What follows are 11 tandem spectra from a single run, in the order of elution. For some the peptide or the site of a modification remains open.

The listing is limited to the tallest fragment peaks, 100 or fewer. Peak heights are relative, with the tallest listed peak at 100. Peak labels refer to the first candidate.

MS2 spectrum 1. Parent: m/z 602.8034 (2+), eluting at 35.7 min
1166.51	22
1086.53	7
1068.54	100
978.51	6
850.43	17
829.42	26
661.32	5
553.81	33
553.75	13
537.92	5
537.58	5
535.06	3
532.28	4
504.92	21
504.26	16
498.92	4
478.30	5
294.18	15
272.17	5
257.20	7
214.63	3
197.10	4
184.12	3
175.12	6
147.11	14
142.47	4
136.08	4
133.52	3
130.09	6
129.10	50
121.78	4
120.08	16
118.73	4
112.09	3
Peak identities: 147.11 y1 | 294.18 y2 | 478.30 y4 | 257.20 b2 | 129.10 y1-18 | 130.09 y1-17 | 850.43 y8-98 | 553.81 precursor-98^2 | 120.08 F immonium
Candidates: {"KKS[Phospho]SSEALFK": "35%", "KKSS[Phospho]SEALFK": "30%", "KKSSS[Phospho]EALFK": "25%"}
Source protein: Protein AF-9 (MLLT3, P42568); Position in protein: 299-308; Neutral mass: 1203.592 Da

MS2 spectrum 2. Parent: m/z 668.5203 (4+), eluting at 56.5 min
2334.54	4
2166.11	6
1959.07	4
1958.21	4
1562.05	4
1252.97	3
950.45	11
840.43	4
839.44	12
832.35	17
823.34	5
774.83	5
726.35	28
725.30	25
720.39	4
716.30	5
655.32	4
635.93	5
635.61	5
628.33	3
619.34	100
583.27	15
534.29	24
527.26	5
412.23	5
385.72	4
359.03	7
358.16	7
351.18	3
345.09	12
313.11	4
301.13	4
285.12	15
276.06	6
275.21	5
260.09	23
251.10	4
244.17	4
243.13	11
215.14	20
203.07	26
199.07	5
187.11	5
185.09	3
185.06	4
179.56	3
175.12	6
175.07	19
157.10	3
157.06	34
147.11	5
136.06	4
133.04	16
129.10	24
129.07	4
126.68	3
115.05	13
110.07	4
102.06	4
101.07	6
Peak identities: 147.11 y1 | 412.23 y3 | 527.26 y4 | 655.32 y5 | 726.35 y6 | 839.44 y7 | 203.07 b2 | 260.09 b3 | 129.10 y1-18 | 185.06 b2-18 | 313.11 b4-18 | 175.07 a2 | 101.07 Q immonium | 102.06 E immonium | 110.07 H immonium | 133.04 C(cam) immonium
Candidates: {"SDGAC[Carbamidomethyl]DS[Phospho]PSSDKENSSQIAQDHQK": "50%", "SDGAC[Carbamidomethyl]DSPSSDKENS[Phospho]SQIAQDHQK": "10%", "SDGAC[Carbamidomethyl]DSPSS[Phospho]DKENSSQIAQDHQK": "10%", "SDGAC[Carbamidomethyl]DSPS[Phospho]SDKENSSQIAQDHQK": "10%"}
Neutral mass: 2670.052 Da

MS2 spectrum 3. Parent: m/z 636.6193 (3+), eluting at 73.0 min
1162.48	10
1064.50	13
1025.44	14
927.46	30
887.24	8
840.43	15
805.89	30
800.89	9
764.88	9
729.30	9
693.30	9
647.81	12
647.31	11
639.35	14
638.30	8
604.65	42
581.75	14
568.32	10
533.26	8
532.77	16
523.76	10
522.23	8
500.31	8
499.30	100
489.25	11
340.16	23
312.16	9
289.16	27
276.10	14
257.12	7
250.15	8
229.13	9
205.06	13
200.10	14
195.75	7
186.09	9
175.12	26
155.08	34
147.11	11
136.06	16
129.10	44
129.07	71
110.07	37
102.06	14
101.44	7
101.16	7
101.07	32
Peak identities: 175.12 y1 | 289.16 y2 | 499.30 y4 | 250.15 y4^2 | 1025.44 y9 | 581.75 y10^2 | 129.07 b2 | 200.10 b3 | 257.12 b4 | 568.32 y5-98 | 639.35 y6-98 | 840.43 y8-98 | 927.46 y9-98 | 532.77 y10-98^2 | 647.31 y12-98^2 | 805.89 y15-98^2 | 340.16 b5-64 | 101.07 a2 | 229.13 a4 | 186.09 int NA | 205.06 int GM[Oxidation] | 276.10 int AGM[Oxidation] | 110.07 H immonium | 647.81 y12-98^2+i
Candidates: {"AGAGM[Oxidation]ITQHSSNAS[Phospho]PINR": "99%"}
Elemental formula: C73H123N26O30PS; Calculated mass: 1906.8357 Da; Source protein: SAFB-like transcription modulator (SLTM, Q9NWH9); Position in protein: 989-1006; Neutral mass: 1906.836 Da

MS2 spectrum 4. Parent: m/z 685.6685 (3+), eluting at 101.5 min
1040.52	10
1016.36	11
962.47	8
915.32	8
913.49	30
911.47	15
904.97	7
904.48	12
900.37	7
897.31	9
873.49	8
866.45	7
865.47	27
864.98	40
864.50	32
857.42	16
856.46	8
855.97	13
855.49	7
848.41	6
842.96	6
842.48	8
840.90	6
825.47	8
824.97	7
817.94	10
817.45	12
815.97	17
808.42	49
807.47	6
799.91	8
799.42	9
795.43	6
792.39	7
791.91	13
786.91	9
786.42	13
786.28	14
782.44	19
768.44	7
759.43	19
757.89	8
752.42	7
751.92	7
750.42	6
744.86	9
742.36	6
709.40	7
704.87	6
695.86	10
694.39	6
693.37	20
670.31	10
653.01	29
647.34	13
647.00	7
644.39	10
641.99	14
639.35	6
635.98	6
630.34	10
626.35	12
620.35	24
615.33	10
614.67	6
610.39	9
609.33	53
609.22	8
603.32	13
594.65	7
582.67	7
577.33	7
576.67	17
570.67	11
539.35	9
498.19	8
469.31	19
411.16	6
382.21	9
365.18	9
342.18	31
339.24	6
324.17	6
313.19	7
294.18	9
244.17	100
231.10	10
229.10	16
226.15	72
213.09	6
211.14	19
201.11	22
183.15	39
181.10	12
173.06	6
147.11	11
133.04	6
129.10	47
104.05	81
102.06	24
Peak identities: 147.11 y1 | 244.17 y2 | 469.31 y4 | 742.36 y12^2 | 857.42 y14^2 | 962.47 y16^2 | 641.99 y16^3 | 229.10 b2 | 342.18 b3 | 129.10 y1-18 | 226.15 y2-18 | 693.37 y12-98^2 | 757.89 y13-98^2 | 808.42 y14-98^2 | 913.49 y16-98^2 | 324.17 b3-18 | 744.86 b13-98^2 | 201.11 a2 | 653.01 precursor-98^3 | 102.06 E immonium | 104.05 M immonium
Candidates: {"MPLTEPLRGRS[Phospho]TS[Phospho]PKPK": "55%", "MPLTEPLRGRST[Phospho]S[Phospho]PKPK": "35%", "MPLTEPLRGRS[Phospho]T[Phospho]SPKPK": "10%"}
Source protein: E3 ubiquitin-protein ligase MYCBP2 (MYCBP2, O75592); Position in protein: 2886-2902; Neutral mass: 2053.984 Da

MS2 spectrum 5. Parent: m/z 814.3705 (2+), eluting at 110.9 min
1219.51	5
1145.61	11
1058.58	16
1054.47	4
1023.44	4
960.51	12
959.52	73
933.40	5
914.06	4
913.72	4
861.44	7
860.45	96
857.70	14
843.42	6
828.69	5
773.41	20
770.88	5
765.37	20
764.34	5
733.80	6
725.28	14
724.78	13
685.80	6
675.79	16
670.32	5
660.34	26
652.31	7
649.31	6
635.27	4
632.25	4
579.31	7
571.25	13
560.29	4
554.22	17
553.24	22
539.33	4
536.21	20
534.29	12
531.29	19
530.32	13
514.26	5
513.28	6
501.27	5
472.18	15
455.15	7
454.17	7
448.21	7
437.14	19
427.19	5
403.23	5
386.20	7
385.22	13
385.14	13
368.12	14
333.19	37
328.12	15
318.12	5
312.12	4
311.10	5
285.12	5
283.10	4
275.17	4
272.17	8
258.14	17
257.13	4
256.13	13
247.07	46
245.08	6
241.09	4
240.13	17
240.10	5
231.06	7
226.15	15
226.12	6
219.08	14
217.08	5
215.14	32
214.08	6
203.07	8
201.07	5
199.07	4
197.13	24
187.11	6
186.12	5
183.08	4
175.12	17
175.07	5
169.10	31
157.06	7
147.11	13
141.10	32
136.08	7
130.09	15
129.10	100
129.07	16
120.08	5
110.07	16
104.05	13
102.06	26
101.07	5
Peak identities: 147.11 y1 | 275.17 y2 | 403.23 y3 | 531.29 y4 | 660.34 y5 | 773.41 y6 | 860.45 y7 | 959.52 y8 | 1058.58 y9 | 1145.61 y10 | 129.10 y1-18 | 130.09 y1-17 | 258.14 y2-17 | 385.22 y3-18 | 386.20 y3-17 | 513.28 y4-18 | 514.26 y4-17 | 843.42 y7-17 | 214.08 b3-98 | 328.12 b4-98 | 385.14 b5-98 | 472.18 b6-98 | 571.25 b7-98 | 670.32 b8-98 | 101.07 Q immonium | 102.06 E immonium
Candidates: {"SGS[Phospho]NGSVVSLEQQQK": "80%", "S[Phospho]GSNGSVVSLEQQQK": "15%"}
Source protein: Kinesin-like protein KIF7 (KIF7, Q2M1P5); Position in protein: 893-907; Neutral mass: 1626.726 Da

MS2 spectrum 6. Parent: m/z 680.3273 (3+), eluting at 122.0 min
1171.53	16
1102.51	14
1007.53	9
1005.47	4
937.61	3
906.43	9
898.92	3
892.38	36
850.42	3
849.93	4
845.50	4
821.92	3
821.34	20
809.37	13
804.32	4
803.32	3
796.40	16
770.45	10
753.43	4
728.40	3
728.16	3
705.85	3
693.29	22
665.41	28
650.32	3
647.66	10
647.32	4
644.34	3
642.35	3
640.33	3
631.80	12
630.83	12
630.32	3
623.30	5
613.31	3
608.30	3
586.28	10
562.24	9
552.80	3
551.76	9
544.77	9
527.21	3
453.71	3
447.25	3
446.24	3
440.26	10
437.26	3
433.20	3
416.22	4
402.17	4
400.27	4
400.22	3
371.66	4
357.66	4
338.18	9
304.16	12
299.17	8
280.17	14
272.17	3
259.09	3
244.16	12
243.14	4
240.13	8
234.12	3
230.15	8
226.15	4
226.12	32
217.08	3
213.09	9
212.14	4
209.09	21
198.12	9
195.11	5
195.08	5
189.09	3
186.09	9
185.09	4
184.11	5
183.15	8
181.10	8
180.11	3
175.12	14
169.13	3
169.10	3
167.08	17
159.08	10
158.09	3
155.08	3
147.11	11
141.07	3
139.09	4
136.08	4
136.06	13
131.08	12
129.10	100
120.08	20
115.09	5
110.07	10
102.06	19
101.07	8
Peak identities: 175.12 y1 | 304.16 y2 | 433.20 y3 | 562.24 y4 | 693.29 y5 | 821.34 y6 | 892.38 y7 | 1005.47 y8 | 1102.51 y9 | 551.76 y9^2 | 898.92 y15^2 | 243.14 b2 | 642.35 b6 | 770.45 b7 | 158.09 y1-17 | 803.32 y6-18 | 804.32 y6-17 | 402.17 y6-18^2 | 1171.53 y10-98 | 586.28 y10-98^2 | 650.32 y11-98^2 | 849.93 y15-98^2 | 226.12 b2-17 | 753.43 b7-17 | 272.17 a3 | 647.66 precursor-98^3 | 299.17 int GQL | 400.22 int GQLT | 101.07 Q immonium | 102.06 E immonium
Candidates: {"NKGQLTKS[Phospho]PLAQMEEER": "99%"}
Elemental formula: C81H140N25O32PS; Calculated mass: 2037.9555 Da; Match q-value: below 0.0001; Source protein: Septin-7 (SEPTIN7, Q16181); Position in protein: 327-343; Neutral mass: 2037.960 Da

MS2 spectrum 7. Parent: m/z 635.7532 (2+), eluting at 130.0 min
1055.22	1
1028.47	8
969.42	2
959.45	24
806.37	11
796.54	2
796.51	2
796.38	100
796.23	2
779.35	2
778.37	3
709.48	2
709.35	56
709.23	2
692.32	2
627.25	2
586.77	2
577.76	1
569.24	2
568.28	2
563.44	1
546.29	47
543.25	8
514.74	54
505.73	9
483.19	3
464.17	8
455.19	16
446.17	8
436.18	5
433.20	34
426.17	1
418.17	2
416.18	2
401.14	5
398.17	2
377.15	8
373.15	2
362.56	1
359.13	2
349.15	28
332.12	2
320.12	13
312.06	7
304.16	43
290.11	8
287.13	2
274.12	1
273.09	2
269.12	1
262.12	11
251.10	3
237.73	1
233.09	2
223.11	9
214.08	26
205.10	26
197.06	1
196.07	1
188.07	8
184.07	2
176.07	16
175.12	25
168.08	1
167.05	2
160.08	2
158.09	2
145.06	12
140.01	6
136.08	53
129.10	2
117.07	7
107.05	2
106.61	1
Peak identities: 175.12 y1 | 304.16 y2 | 433.20 y3 | 546.29 y4 | 709.35 y5 | 796.38 y6 | 959.45 y7 | 145.06 b2 | 312.06 b3 | 158.09 y1-17 | 287.13 y2-17 | 416.18 y3-17 | 692.32 y5-17 | 778.37 y6-18 | 779.35 y6-17 | 1028.47 y8-98 | 514.74 y8-98^2 | 543.25 y9-98^2 | 214.08 b3-98 | 377.15 b4-98 | 464.17 b5-98 | 117.07 a2 | 586.77 precursor-98^2 | 223.11 int YS-28 | 233.09 int YS-18 | 251.10 int YS | 136.08 Y immonium
Candidates: {"SGS[Phospho]YSYLEER": "99%"}
Elemental formula: C51H76N13O23P; Calculated mass: 1269.4915 Da; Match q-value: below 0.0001; Source protein: Protein phosphatase 1 regulatory subunit 12A (PPP1R12A, O14974); Position in protein: 908-917; Neutral mass: 1269.492 Da

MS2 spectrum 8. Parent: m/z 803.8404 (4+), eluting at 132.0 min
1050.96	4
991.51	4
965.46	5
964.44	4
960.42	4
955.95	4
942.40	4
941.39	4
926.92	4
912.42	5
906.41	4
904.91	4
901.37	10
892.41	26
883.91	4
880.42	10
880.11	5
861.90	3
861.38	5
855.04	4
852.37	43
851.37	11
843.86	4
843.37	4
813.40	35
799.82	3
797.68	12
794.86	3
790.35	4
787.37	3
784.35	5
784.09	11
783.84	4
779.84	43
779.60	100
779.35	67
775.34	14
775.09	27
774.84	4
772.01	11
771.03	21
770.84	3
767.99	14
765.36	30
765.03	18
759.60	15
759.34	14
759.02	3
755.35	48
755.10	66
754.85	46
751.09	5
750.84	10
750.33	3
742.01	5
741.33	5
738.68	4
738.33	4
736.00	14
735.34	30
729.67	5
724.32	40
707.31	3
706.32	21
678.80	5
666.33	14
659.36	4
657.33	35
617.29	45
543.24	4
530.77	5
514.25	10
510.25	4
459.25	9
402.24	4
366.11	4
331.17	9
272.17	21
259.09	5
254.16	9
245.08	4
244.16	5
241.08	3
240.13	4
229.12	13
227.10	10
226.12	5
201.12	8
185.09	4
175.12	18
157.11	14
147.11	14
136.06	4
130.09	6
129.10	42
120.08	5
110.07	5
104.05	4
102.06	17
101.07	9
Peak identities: 175.12 y1 | 459.25 y3 | 813.40 y6 | 706.32 y10^2 | 941.39 y14^2 | 254.16 b2 | 724.32 b6 | 514.25 b8^2 | 843.86 b13^2 | 901.37 b14^2 | 157.11 y1-18 | 657.33 y10-98^2 | 892.41 y14-98^2 | 707.31 b6-17 | 617.29 b10-98^2 | 794.86 b13-98^2 | 852.37 b14-98^2 | 779.35 precursor-98^4 | 101.07 Q immonium | 102.06 E immonium | 110.07 H immonium | 120.08 F immonium | 779.60 precursor-98^4+i | 779.84 precursor-98^4+2i
Candidates: {"RPPEEDFRHS[Phospho]PEEDFRQS[Phospho]PQEHFR": "90%"}
Elemental formula: C132H192N42O49P2; Calculated mass: 3211.3299 Da; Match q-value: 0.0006; Source protein: RNA-binding protein 12B (RBM12B, Q8IXT5); Position in protein: 701-724; Neutral mass: 3211.332 Da

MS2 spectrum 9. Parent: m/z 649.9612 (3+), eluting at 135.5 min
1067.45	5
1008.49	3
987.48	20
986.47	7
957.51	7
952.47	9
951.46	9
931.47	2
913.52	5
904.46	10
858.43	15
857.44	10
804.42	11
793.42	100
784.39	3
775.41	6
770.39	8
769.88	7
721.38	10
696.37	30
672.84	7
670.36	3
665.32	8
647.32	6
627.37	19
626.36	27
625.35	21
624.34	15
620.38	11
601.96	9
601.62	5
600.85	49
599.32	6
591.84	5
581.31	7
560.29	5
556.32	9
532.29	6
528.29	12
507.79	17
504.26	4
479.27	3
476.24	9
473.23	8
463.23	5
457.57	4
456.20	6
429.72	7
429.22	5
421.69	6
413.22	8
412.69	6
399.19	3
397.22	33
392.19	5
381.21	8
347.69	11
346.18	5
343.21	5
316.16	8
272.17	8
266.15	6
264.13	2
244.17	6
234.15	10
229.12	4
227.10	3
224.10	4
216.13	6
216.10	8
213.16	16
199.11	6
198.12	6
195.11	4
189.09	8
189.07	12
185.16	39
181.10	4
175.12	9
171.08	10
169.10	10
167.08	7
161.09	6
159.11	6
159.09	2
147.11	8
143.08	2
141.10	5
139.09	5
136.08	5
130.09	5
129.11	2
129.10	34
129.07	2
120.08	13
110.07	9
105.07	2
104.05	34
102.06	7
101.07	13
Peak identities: 147.11 y1 | 234.15 y2 | 381.21 y3 | 599.32 y5 | 696.37 y6 | 793.42 y7 | 397.22 y7^2 | 189.07 b2 | 129.10 y1-18 | 130.09 y1-17 | 216.13 y2-18 | 775.41 y7-18 | 904.46 y8-17 | 421.69 b9-98^2 | 266.15 int PPA | 316.16 int PAF | 413.22 int PPAF | 463.23 int PAFF | 560.29 int PPAFF | 647.32 int PPAFFS | 101.07 Q immonium | 104.05 M immonium | 120.08 F immonium
Candidates: {"MGSKS[Phospho]PGNTSQPPAFFSK": "75%", "MGSKSPGNT[Phospho]SQPPAFFSK": "15%", "MGS[Phospho]KSPGNTSQPPAFFSK": "5%"}
Source protein: Nuclear receptor corepressor 2 (NCOR2, Q9Y618); Position in protein: 2254-2271; Neutral mass: 1946.862 Da

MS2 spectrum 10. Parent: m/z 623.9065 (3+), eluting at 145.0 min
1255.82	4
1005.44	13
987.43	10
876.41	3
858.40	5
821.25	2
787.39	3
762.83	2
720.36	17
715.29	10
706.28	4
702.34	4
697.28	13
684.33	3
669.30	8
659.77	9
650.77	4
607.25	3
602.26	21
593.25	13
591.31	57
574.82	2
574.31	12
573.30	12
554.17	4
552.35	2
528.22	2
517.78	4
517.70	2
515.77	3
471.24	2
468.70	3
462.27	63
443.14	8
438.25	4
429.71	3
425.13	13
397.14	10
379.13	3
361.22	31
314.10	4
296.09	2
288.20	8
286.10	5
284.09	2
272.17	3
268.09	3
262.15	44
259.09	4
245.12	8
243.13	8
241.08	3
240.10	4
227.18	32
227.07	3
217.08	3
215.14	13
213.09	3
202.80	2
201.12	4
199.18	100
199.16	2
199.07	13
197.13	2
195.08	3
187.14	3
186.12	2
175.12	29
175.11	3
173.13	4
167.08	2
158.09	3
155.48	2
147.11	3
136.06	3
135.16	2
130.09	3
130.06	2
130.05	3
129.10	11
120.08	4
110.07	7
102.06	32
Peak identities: 175.12 y1 | 262.15 y2 | 361.22 y3 | 462.27 y4 | 591.31 y5 | 720.36 y6 | 227.18 b2 | 471.24 b4 | 158.09 y1-17 | 245.12 y2-17 | 573.30 y5-18 | 702.34 y6-18 | 1005.44 y9-98 | 669.30 b6-98 | 199.18 a2 | 173.13 int TV-28 | 199.07 int SE-18 | 201.12 int TV | 215.14 int LE-28 | 217.08 int SE | 241.08 int EE-18 | 243.13 int LE | 259.09 int EE | 102.06 E immonium
Candidates: {"LLEDS[Phospho]EES[Phospho]SEETVSR": "70%", "LLEDS[Phospho]EESS[Phospho]EETVSR": "25%"}
Source protein: Pre-mRNA-splicing factor ATP-dependent RNA helicase DHX16 (DHX16, O60231); Position in protein: 99-113; Neutral mass: 1868.698 Da

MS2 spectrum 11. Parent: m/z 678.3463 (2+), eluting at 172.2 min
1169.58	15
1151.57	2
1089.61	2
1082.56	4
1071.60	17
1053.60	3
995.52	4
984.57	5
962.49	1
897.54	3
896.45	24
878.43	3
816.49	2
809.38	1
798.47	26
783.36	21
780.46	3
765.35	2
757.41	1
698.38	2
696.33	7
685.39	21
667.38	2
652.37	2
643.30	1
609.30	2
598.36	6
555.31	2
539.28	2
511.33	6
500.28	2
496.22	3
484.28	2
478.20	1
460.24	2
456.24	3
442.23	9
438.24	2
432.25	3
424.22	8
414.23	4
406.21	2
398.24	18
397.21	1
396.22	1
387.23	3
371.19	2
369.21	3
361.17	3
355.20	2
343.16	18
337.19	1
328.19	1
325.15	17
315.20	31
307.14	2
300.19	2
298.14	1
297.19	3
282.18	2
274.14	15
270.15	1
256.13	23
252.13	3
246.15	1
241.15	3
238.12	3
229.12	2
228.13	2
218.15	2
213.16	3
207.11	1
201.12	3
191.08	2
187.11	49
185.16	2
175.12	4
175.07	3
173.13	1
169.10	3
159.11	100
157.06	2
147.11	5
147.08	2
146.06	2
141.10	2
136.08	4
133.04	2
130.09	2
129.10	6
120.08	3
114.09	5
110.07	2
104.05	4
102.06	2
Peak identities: 147.11 y1 | 218.15 y2 | 315.20 y3 | 496.22 y4 | 609.30 y5 | 696.33 y6 | 783.36 y7 | 896.45 y8 | 995.52 y9 | 1082.56 y10 | 1169.58 y11 | 187.11 b2 | 274.14 b3 | 361.17 b4 | 460.24 b5 | 129.10 y1-18 | 130.09 y1-17 | 201.12 y2-17 | 297.19 y3-18 | 398.24 y4-98 | 478.20 y4-18 | 511.33 y5-98 | 598.36 y6-98 | 685.39 y7-98 | 765.35 y7-18 | 798.47 y8-98 | 878.43 y8-18 | 897.54 y9-98 | 984.57 y10-98 | 1071.60 y11-98 | 1151.57 y11-18 | 169.10 b2-18 | 256.13 b3-18 | 343.16 b4-18 | 442.23 b5-18 | 159.11 a2 | 246.15 a3 | 432.25 a5 | 147.08 int SS-28 | 157.06 int SS-18 | 175.07 int SS | 185.16 int VL-28 | 213.16 int VL | 282.18 int SVL-18 | 300.19 int SVL | 387.23 int SSVL
Candidates: {"SVSSVLSSLT[Phospho]PAK": "99%"}
Elemental formula: C55H99N14O23P; Calculated mass: 1354.6745 Da; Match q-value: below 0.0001; Source protein: Metastasis-associated protein MTA1 (MTA1, Q13330); Position in protein: 555-567; Neutral mass: 1354.678 Da

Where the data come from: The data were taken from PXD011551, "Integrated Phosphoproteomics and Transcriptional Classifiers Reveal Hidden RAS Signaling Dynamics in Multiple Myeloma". organism=Homo sapiens. Recorded for this sample: health: multiple myeloma; strain: AMO-1; extract: phosphopeptide enrichment (Fe3+-IMAC). The proteins were cleaved with trypsin. Instrument: Q Exactive Plus; fragmentation: HCD.